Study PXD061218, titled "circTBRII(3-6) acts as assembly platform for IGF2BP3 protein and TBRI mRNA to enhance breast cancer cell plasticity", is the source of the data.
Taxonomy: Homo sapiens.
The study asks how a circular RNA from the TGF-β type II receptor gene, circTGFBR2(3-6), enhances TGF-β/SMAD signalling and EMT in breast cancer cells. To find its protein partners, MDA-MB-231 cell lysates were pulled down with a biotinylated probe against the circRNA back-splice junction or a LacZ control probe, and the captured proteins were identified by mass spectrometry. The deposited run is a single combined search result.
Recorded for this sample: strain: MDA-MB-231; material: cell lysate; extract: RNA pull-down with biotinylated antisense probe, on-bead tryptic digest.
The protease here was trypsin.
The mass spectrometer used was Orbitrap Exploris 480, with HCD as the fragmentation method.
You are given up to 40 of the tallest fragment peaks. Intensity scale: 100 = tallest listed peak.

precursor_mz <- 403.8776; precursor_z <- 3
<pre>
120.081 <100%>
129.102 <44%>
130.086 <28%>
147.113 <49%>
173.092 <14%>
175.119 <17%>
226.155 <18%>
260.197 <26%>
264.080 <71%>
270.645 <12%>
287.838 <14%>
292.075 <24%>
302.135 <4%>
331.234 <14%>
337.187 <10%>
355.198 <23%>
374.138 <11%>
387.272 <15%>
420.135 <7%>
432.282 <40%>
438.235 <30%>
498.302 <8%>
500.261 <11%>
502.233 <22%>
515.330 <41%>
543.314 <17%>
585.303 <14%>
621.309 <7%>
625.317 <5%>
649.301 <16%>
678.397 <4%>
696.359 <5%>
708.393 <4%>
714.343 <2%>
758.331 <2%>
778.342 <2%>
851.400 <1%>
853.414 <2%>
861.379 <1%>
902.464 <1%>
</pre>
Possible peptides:
#1 KPEM[+15.9949]FETAIK: 0.99
Mods: oxidation on M4
Intensity explained: 67%
Bond coverage: 8 of 9
Source protein: General transcription factor II-I (GTF2I, P78347)
Order not shown by the fragments: K1-P2
Peak assignments: 120.081 (imm. F) | 129.102 (y1-H2O) | 130.086 (y1-NH3) | 147.113 (y1) | 173.092 (internal-TA) | 226.155 (b2) | 260.197 (y2) | 302.135 (internal-ETA) | 331.234 (y3) | 337.187 (b3-H2O) | 355.198 (b3) | 374.138 (internal-PEM[+15.9949]) | 432.282 (y4) | 438.235 (b4-CH4SO) | 502.233 (b4) | 543.314 (y5-H2O) | 585.303 (b5-CH4SO) | 621.309 (a5) | 649.301 (b5) | 708.393 (y6) | 714.343 (b6-CH4SO) | 778.342 (b6) | 861.379 (b7-H2O)